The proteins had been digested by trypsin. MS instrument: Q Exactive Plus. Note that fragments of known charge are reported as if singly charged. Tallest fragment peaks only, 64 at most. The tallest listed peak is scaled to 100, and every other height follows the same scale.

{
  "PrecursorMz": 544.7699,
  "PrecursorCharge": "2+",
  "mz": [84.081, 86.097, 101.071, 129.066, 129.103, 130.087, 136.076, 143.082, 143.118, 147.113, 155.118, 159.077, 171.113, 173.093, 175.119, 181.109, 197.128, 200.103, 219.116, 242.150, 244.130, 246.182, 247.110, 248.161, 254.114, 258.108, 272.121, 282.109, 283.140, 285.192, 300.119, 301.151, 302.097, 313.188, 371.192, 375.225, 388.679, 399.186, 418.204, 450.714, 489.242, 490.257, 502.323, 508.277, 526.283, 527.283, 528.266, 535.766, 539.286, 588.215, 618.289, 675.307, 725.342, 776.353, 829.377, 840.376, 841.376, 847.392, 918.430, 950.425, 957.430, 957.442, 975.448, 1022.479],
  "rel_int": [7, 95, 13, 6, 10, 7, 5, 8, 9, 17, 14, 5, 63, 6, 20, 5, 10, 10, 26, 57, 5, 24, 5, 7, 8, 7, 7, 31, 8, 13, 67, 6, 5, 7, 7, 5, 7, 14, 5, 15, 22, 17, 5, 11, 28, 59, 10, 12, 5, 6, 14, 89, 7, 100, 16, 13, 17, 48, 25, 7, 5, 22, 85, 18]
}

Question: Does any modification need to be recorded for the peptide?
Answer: No modifications to list.

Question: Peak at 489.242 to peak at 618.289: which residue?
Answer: Here the gap is 129.047, a match for glutamate (E) with its residue mass of 129.043.

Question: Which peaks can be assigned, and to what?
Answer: 86.097 (imm. L/I), 101.071 (imm. Q), 129.066 (int(GA)), 143.082 (int(AA)), 143.118 (a2), 159.077 (int(TG)), 171.113 (b2), 173.093 (int(AT)), 175.119 (y1), 200.103 (int(AQ)), 242.150 (b3), 244.130 (int(AAT)), 258.108 (int(GEA)), 285.192 (a4), 301.151 (int(GAAT)), 313.188 (b4), 388.679 (y7^2), 418.204 (y3), 450.714 (y9-H2O^2), 489.242 (y4), 535.766 (precursor-H2O^2), 618.289 (y5), 675.307 (y6), 776.353 (y7), 829.377 (y8-H2O), 847.392 (y8), 918.430 (y9), 957.442 (y10-H2O), 975.448 (y10)

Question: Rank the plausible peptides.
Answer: IGAATGEAQDR (99%)

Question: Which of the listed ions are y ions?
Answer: y1, y3, y4, y5, y6, y7, y8, y9 and y10.